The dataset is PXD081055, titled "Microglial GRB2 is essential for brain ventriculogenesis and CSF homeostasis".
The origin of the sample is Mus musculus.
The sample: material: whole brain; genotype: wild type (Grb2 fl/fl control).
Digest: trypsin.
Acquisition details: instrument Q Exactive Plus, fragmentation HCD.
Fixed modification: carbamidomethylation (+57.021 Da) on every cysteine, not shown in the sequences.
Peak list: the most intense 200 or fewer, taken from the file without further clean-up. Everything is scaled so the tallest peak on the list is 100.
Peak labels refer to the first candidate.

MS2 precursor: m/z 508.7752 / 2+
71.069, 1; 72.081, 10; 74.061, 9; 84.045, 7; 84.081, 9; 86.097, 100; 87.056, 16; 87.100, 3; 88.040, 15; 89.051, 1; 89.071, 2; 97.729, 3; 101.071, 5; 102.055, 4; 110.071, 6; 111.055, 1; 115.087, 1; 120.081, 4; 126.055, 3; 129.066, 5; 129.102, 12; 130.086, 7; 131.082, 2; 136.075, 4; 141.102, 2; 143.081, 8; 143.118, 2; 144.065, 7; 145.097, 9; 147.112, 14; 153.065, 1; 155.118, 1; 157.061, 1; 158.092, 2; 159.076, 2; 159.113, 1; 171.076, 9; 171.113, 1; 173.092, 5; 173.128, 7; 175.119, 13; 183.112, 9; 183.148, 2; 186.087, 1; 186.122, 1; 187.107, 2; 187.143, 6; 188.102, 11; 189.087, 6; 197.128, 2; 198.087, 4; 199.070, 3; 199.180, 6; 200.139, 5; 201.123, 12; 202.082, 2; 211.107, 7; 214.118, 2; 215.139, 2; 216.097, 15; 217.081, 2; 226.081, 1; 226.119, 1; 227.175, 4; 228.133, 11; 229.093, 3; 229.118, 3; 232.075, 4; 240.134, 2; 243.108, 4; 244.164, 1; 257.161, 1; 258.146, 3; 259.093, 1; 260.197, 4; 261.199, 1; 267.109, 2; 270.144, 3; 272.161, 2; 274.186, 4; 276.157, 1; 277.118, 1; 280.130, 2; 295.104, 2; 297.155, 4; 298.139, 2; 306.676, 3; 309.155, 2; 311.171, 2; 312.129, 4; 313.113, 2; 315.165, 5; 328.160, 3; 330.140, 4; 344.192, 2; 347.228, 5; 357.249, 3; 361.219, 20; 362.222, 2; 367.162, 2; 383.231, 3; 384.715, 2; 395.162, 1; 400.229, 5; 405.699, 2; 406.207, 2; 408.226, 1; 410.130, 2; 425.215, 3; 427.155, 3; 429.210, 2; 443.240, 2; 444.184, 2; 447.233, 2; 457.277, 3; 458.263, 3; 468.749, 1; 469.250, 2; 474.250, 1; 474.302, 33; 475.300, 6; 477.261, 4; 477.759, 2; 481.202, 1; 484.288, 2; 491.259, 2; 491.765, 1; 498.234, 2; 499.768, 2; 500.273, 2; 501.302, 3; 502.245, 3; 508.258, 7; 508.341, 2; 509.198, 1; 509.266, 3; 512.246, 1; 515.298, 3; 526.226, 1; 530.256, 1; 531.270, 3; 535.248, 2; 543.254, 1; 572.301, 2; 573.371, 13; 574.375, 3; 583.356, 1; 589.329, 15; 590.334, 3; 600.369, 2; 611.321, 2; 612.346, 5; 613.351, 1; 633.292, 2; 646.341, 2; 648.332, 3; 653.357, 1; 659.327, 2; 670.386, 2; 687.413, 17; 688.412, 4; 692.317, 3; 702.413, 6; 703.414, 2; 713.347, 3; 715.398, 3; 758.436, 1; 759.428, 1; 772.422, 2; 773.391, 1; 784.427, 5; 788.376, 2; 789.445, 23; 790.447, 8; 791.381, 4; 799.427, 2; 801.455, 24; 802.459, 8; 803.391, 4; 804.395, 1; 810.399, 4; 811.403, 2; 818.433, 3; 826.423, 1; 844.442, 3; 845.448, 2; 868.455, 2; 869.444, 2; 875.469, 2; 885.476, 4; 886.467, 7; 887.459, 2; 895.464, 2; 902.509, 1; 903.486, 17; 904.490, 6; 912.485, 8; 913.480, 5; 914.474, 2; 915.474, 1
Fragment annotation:
175.119,y(1) +R
274.186,y(2) +V
361.219,y(3) +S
474.302,y(4) +I
573.371,y(5) +V
687.413,y(6) +N
801.455,y(7) +N
902.509,y(8) +T
216.097,b(2) +NT
330.140,b(3) +N
444.184,b(4) +N
543.254,b(5) +V
158.092,y(1)-NH3
257.161,y(2)-NH3
344.192,y(3)-NH3
457.277,y(4)-NH3
670.386,y(6)-NH3
784.427,y(7)-NH3
885.476,y(8)-NH3
443.240,y(8)-NH3++
198.087,b(2)-H2O
199.070,b(2)-NH3
312.129,b(3)-H2O
313.113,b(3)-NH3
427.155,b(4)-NH3
526.226,b(5)-NH3
87.056,a(1)
188.102,a(2)
499.768,parent-H2O++
159.113,int SV-CO
173.128,int IS-CO
183.112,int IS-H2O
186.122,int NV-CO
187.107,int SV
201.123,int IS
214.118,int NV
229.093,int NN
328.160,int NNV
429.210,int TNNV
72.081,immonium V
74.061,immonium T
86.097,immonium L/I
87.100,immonium L/I iso1
362.222,y(3) iso1
500.273,parent-H2O++ iso1
574.375,y(5) iso1
688.412,y(6) iso1
802.459,y(7) iso1
Peptide candidates: {"NTNNVISVR": 0.90}
Mods: none | Monoisotopic mass: 1015.5411 Da | Explained intensity: 43%